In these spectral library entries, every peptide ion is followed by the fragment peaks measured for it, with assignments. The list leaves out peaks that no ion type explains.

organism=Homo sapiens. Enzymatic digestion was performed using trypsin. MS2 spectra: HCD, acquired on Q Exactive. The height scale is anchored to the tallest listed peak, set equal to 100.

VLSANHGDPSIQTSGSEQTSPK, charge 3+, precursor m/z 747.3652
101.071 | 53% "Imm-Q",
110.072 | 19% "Imm-H",
129.102 | 24% "y1-H2O",
147.113 | 23% "y1",
157.097 | 10% "y3-H2O 2+",
161.092 | 9% "int TS-CO",
167.081 | 15% "int PS-H2O",
171.076 | 10% "int TS-H2O",
185.092 | 26% "int PS",
185.165 | 97% "a2",
189.087 | 10% "int TS",
212.103 | 25% "int QT-H2O",
213.087 | 18% "int DP",
213.160 | 41% "b2",
226.155 | 21% "y2-H2O",
230.113 | 14% "int QT",
242.150 | 18% "int IQ",
244.166 | 86% "y2",
310.115 | 19% "int HGD",
331.197 | 49% "y3",
410.176 | 9% "int SANH",
424.154 | 15% "int NHGD",
426.237 | 10% "int PSIQ",
432.246 | 26% "y4",
480.730 | 16% "b10-H2O 2+",
543.279 | 9% "y5-NH3",
560.305 | 22% "y5",
566.267 | 22% "y11-H2O 2+",
594.338 | 11% "a6",
622.332 | 23% "b6",
689.348 | 21% "y6",
776.376 | 33% "y7",
794.379 | 100% "b8",
833.400 | 86% "y8",
920.432 | 99% "y9",
960.454 | 100% "b10-H2O",
978.463 | 57% "b10",
1003.466 | 13% "y10-H2O",
1021.479 | 98% "y10",
1063.553 | 16% "a11",
1073.537 | 29% "b11-H2O",
1091.549 | 33% "b11",
1131.521 | 14% "y11-H2O",
1132.517 | 27% "y11-NH3",
1149.538 | 29% "y11",
1219.606 | 11% "b12"
Confidence: firm, 99%

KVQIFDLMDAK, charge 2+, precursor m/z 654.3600
101.072 | 9% "Imm-Q",
101.108 | 6% "a1",
104.053 | 9% "Imm-M",
120.081 | 69% "Imm-F",
129.103 | 100% "y1-H2O",
130.087 | 17% "y1-NH3",
147.113 | 30% "y1",
200.140 | 7% "y2-H2O",
201.124 | 7% "y2-NH3",
210.160 | 4% "b2-H2O",
214.154 | 6% "int QI-CO",
218.150 | 34% "y2",
228.135 | 9% "int VQ",
228.170 | 6% "b2",
233.166 | 9% "int IF-CO",
242.150 | 8% "int QI",
261.160 | 6% "int IF",
263.102 | 6% "int FD",
333.178 | 11% "y3",
338.219 | 5% "b3-H2O",
356.230 | 5% "b3",
360.159 | 4% "int DLM",
376.186 | 10% "int IFD",
464.219 | 8% "y4",
504.246 | 4% "int QIFD",
532.269 | 5% "y9-NH3 2+",
577.301 | 10% "y5",
692.331 | 7% "y6",
731.417 | 7% "b6",
839.396 | 14% "y7",
844.482 | 4% "b7",
952.479 | 8% "y8",
1063.521 | 6% "y9-NH3",
1080.542 | 7% "y9",
1179.596 | 5% "y10"
Confidence: firm, 99%

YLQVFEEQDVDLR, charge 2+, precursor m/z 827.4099
101.071 | 78% "Imm-Q",
102.055 | 8% "Imm-E",
120.081 | 62% "Imm-F",
136.076 | 83% "Imm-Y",
158.092 | 4% "y1-NH3",
175.119 | 24% "y1",
200.139 | 27% "int QV-CO",
201.123 | 22% "int DL-CO",
228.134 | 15% "int QV",
229.118 | 23% "int DL",
242.150 | 21% "int LQ",
247.144 | 4% "int VF",
249.159 | 68% "a2",
258.107 | 3% "int EQ",
271.176 | 5% "y2-NH3",
277.119 | 9% "int FE",
277.154 | 34% "b2",
288.203 | 100% "y2",
341.218 | 6% "int LQV",
375.201 | 3% "int QVF",
403.230 | 11% "y3",
405.213 | 48% "b3",
406.160 | 4% "int FEE",
502.298 | 17% "y4",
504.285 | 6% "b4",
617.324 | 9% "y5",
680.329 | 6% "y11-H2O 2+",
728.357 | 4% "y6-NH3",
745.380 | 15% "y6",
856.419 | 4% "y7-H2O",
874.425 | 24% "y7",
985.452 | 5% "y8-H2O",
1003.468 | 32% "y8",
1150.536 | 73% "y9",
1249.605 | 37% "y10",
1360.640 | 9% "y11-NH3",
1377.669 | 10% "y11"
Confidence: firm, 99%

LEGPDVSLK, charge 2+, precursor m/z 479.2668
101.108 | 6% "Imm-K",
102.055 | 46% "Imm-E",
129.102 | 100% "y1-H2O",
130.086 | 47% "y1-NH3",
147.113 | 66% "y1",
215.139 | 81% "a2",
243.133 | 23% "b2",
260.197 | 11% "y2",
270.109 | 18% "int GPD",
347.229 | 26% "y3",
446.297 | 16% "y4",
658.380 | 9% "y6",
715.398 | 43% "y7",
826.430 | 8% "y8-H2O",
844.433 | 10% "y8"
Confidence: firm, 99%